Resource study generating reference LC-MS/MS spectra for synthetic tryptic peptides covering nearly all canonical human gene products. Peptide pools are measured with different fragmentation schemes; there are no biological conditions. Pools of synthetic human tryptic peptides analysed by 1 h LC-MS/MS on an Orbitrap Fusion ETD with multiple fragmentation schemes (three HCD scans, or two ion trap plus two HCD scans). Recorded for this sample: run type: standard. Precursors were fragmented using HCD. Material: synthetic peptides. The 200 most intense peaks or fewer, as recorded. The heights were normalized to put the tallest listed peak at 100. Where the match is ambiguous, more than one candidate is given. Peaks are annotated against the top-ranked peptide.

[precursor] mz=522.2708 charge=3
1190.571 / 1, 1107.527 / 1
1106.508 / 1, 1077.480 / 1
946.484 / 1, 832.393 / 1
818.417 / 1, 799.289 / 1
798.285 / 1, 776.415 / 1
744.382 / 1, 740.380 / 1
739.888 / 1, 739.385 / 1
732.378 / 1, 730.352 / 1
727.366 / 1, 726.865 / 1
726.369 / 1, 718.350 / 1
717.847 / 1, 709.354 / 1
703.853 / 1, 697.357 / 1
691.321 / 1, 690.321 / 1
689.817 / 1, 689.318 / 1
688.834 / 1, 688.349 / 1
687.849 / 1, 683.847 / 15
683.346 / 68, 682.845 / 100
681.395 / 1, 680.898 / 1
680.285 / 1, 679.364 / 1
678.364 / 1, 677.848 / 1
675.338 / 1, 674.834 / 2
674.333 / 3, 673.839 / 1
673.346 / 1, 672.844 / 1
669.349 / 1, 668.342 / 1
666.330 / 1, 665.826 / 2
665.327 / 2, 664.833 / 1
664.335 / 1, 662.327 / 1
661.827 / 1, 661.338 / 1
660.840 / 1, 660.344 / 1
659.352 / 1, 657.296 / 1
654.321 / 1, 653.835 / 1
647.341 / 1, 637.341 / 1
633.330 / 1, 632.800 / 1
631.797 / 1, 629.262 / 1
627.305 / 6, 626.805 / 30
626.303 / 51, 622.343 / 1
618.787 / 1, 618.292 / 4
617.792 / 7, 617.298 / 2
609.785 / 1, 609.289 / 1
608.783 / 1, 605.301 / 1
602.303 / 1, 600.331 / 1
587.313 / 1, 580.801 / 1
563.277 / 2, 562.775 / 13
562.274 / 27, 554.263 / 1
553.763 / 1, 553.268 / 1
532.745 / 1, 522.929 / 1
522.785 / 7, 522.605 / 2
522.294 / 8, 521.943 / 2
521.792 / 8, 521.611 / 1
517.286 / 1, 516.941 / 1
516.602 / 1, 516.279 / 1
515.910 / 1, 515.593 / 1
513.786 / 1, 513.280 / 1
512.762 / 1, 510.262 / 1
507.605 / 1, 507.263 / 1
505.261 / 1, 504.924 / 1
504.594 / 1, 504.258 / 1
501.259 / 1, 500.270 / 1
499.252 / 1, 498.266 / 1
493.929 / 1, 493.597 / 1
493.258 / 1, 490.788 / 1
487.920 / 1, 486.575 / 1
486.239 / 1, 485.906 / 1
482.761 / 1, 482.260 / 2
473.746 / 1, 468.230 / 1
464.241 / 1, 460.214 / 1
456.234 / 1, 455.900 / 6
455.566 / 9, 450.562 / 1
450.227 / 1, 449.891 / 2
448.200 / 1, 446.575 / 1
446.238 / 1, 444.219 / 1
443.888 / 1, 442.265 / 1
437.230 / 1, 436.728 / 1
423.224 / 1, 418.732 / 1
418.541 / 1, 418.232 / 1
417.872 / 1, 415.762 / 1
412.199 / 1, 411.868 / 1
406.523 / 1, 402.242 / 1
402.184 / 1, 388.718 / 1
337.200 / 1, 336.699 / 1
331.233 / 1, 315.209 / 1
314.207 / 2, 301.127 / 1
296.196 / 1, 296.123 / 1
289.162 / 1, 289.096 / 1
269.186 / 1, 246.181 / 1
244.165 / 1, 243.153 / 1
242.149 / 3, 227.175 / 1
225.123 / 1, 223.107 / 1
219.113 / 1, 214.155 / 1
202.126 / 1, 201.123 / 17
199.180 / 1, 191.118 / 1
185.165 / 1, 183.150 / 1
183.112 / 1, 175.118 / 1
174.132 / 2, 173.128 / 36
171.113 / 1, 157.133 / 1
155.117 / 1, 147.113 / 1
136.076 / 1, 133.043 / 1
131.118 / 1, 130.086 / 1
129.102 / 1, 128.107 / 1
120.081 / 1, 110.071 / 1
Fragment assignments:
133.043 → imm(C(cam))
136.076 → imm(Y)
173.128 → a2
174.132 → a2 isotope
175.118 → y1
183.112 → b2-18
199.180 → internal LL-28
201.123 → b2
202.126 → b2 isotope
214.155 → internal LQ-28
227.175 → internal LL
242.149 → internal LQ
243.153 → internal LQ isotope
289.096 → internal QC(cam)
289.162 → y2
296.196 → b3-18
314.207 → b3
315.209 → b3 isotope
336.699 → y5^2+
337.200 → y5^2+ isotope
402.242 → y3
417.872 → y9^3+
418.232 → y6^2+
418.732 → y6^2+ isotope
442.265 → b4
455.566 → y10^3+
455.900 → y10^3+ isotope
456.234 → y10^3+ 2nd isotope
473.746 → y7-17^2+
482.260 → y7^2+
482.761 → y7^2+ isotope
493.258 → y11^3+
553.763 → y8-17^2+
554.263 → y8-17^2+ isotope
562.274 → y8^2+
562.775 → y8^2+ isotope
563.277 → y8^2+ 2nd isotope
617.792 → y9-17^2+
618.292 → y9-17^2+ isotope
618.787 → y9-17^2+ 2nd isotope
626.303 → y9^2+
626.805 → y9^2+ isotope
627.305 → y9^2+ 2nd isotope
674.333 → y10-17^2+
674.834 → y10-17^2+ isotope
675.338 → y10-17^2+ 2nd isotope
682.845 → y10^2+
683.346 → y10^2+ isotope
683.847 → y10^2+ 2nd isotope
730.352 → b6
739.385 → y11^2+
739.888 → y11^2+ isotope
946.484 → y7-17
1106.508 → y8-17
Best hit: SLLQC(cam)QYRNINR
Estimated probability: 0.99
Mods: carbamidomethylation on C5
Molecular formula: C65H109N23O20S
Monoisotopic mass: 1563.7940 Da
Mass error: -2.2 ppm
Matched intensity: 84%
Backbone bonds with an ion: 10 of 11
Precursor neutral mass: 1563.791 Da
Order not shown by the fragments: R8-N9